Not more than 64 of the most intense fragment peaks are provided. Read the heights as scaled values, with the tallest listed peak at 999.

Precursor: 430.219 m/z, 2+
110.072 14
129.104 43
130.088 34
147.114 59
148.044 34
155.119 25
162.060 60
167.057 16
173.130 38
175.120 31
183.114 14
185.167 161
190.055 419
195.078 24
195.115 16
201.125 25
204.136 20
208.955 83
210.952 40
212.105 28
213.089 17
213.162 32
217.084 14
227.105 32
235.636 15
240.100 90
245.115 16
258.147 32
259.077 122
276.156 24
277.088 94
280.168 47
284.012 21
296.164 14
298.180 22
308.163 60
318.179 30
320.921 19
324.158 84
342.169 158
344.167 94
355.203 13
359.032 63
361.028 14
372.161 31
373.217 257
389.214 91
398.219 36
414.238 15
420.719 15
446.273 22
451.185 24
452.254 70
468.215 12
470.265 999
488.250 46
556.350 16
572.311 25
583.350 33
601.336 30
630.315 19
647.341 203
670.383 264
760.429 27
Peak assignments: 129.104: y1-H2O | 130.088: y1-NH3 | 147.114: y1 | 162.060: a1 | 173.130: int SL-CO | 183.114: int SL-H2O | 190.055: b1 | 195.115: int PP | 201.125: int SL | 213.089: b2-CH4SO | 227.105: int PE | 235.636: y4(2+) | 258.147: y2-H2O | 259.077: b2-H2O | 276.156: y2 | 277.088: b2 | 280.168: int SLP-H2O | 298.180: int SLP | 324.158: int PPE | 355.203: y3-H2O | 372.161: b3-H2O | 398.219: precursor-CH4SO(2+) | 452.254: y4-H2O | 470.265: y4 | 583.350: y5 | 670.383: y6
Suggested sequence: (+42.01)-M(+15.99)SLPPEK
Estimated confidence: medium, 70%
Alternatives: (+42.01)-M(+15.99)SIPPEK [very low, 25%]
Leucine and isoleucine cannot be told apart here.
Precursor neutral mass: 858.423 Da

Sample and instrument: Material from Homo sapiens was analysed. Precursors were fragmented using HCD.